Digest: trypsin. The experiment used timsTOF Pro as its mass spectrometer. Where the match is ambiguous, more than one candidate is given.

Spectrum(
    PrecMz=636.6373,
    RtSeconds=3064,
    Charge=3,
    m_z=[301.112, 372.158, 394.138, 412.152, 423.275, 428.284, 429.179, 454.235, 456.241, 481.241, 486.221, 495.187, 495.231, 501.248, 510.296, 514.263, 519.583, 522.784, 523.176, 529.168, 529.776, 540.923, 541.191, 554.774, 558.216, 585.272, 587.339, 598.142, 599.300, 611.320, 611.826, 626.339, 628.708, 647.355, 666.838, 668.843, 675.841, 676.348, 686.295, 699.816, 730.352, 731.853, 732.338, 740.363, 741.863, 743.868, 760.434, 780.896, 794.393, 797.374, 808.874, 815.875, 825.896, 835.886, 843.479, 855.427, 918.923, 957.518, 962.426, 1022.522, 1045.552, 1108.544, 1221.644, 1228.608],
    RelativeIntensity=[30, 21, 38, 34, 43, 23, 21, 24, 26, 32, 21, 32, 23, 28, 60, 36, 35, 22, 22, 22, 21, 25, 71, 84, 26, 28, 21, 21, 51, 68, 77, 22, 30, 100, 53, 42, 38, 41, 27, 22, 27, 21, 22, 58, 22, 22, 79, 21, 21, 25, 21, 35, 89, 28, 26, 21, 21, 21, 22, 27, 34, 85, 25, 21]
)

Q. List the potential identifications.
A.
1) AGEGNEEISNM[+15.9949]IHSYIK: confident

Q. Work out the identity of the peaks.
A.
m/z 510.296: y4
m/z 647.355: y5
m/z 760.434: y6
m/z 454.235: y7^2
m/z 1108.544: y9
m/z 554.774: y9^2
m/z 1221.644: y10
m/z 611.320: y10^2
m/z 675.841: y11^2
m/z 740.363: y12^2
m/z 797.374: y13^2
m/z 825.896: y14^2
m/z 918.923: y16^2
m/z 429.179: b5
m/z 558.216: b6
m/z 843.479: y7-CH4SO
m/z 957.518: y8-CH4SO
m/z 666.838: y11-H2O^2
m/z 731.853: y12-NH3^2
m/z 412.152: b5-NH3
m/z 541.191: b6-NH3
m/z 486.221: internal-NEEI
m/z 501.248: internal-IHSY
m/z 611.826: y10^2+i
m/z 676.348: y11^2+i

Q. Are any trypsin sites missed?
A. No, none.

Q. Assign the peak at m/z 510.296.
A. m/z 510.296 corresponds to y4, i.e. the last 4 residues (SYIK), charge 1+.

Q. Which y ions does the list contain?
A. y4, y5, y6, y7, y9, y10, y11, y12, y13, y14 and y16.